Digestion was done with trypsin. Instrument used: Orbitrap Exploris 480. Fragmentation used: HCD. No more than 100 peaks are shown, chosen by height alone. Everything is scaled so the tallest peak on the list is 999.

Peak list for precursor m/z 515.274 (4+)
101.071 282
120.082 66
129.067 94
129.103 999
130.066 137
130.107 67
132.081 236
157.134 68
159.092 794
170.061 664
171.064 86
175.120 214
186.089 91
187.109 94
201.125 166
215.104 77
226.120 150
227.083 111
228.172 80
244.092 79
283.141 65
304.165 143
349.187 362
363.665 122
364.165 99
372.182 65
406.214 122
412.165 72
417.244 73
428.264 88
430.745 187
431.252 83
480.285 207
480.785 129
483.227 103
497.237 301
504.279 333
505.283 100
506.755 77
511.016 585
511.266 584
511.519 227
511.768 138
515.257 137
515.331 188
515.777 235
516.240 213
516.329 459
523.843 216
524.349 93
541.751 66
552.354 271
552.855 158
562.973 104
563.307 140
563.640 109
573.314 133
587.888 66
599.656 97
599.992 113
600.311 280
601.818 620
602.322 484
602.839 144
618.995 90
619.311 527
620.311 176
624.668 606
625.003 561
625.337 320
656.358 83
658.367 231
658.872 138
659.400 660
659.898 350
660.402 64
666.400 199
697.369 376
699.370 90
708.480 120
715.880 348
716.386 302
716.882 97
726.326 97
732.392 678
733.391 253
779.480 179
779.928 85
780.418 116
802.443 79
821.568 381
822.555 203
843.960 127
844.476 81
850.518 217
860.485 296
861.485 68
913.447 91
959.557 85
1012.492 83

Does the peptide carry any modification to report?
Negative.

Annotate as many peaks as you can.
175.120 y1, 304.165 y2, 417.244 y3, 504.279 y4, 619.311 y5, 732.392 y6, 860.485 y7, 430.745 y7^2+, 959.557 y8, 480.285 y8^2+, 573.314 y10^2+, 601.818 y11^2+, 658.367 y12^2+, 715.880 y13^2+, 779.928 y14^2+, 843.960 y16^2+, 562.973 y16^3+, 624.668 y18^3+, 372.182 b7^2+, 913.447 b9, 412.165 b4-NH3, 726.326 b7-NH3, 363.665 b7-NH3^2+, 541.751 b11-NH3^2+, 511.016 p-NH3^4+, 129.067 int GA, 186.089 int GQ, 201.125 int SL, 228.172 int VK, 244.092 int GGE, 101.071 immonium Q, 159.092 immonium W, 364.165 b7-NH3^2+ M+1, 480.785 y8^2+ M+1, 505.283 y4 M+1, 511.266 p-NH3^4+ M+1, 511.519 p-NH3^4+ M+2, 511.768 p-NH3^4+ M+3, 563.307 y16^3+ M+1, 563.640 y16^3+ M+2, 602.322 y11^2+ M+1, 620.311 y5 M+1, 625.003 y18^3+ M+1, 625.337 y18^3+ M+2, 658.872 y12^2+ M+1, 716.386 y13^2+ M+1, 716.882 y13^2+ M+2, 733.391 y6 M+1, 861.485 y7 M+1

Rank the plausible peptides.
WGQGAKDIGGEVKLDSLER (very strong)

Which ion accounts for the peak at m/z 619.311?
m/z 619.311 represents y5, namely the last 5 residues (DSLER), charge 1+.

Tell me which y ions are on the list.
y1, y2, y3, y4, y5, y6, y7, y8, y10, y11, y12, y13, y14, y16 and y18.

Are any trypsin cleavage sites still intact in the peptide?
Yes: after K6 and K13 (2 in all).

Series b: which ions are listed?
b7 and b9.